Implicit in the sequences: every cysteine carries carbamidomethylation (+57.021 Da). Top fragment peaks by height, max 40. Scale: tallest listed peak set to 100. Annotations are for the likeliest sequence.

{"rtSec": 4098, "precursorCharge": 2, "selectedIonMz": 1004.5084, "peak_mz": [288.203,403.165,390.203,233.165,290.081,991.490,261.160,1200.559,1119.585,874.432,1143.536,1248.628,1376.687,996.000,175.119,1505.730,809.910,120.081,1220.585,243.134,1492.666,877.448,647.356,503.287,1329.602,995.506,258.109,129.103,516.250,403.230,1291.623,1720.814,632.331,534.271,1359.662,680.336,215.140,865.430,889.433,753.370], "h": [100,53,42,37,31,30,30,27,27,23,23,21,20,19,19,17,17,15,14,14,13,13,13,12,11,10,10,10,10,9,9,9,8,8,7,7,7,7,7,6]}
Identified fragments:
| m/z | ion |
|---|---|
| 175.119 | y1 +R |
| 288.203 | y2 +L |
| 403.230 | y3 +D |
| 534.271 | y4 +M |
| 647.356 | y5 +L |
| 877.448 | y7 +TE |
| 991.490 | y8 +N |
| 1119.585 | y9 +K |
| 1248.628 | y10 +E |
| 1376.687 | y11 +Q |
| 1505.730 | y12 +E |
| 753.370 | y12^2 |
| 809.910 | y13^2 +L |
| 874.432 | y14^2 +E |
| 261.160 | b2 +FI |
| 390.203 | b3 +E |
| 503.287 | b4 +L |
| 632.331 | b5 +E |
| 889.433 | b7 +QE |
| 1720.814 | b14 |
| 1359.662 | y11-17 |
| 680.336 | y11-17^2 |
| 865.430 | y14-18^2 |
| 233.165 | a2 |
| 995.506 | p-18^2 |
| 996.000 | p-17^2 |
| 215.140 | internal IE-28 |
| 243.134 | internal IE |
| 258.109 | internal EQ |
| 120.081 | imm. F |
Proposed sequence: FIELEQEKNTELMDLR
Match probability: 99%
Lower-ranked matches: none
PTMs: none | Theoretical neutral mass: 2006.9983 Da | Precursor error: +2.0 ppm | Matched intensity: 74% | Protein match: A-kinase anchor protein 9 (AKAP9, Q99996) | Residues: 2037-2052 | Species: Homo sapiens

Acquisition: The sample originates from Homo sapiens. The sample: material: bladder tissue; method: LC-MS/MS, Q Exactive HF. Digestion of the proteins employed trypsin. Fragment ions were generated by HCD.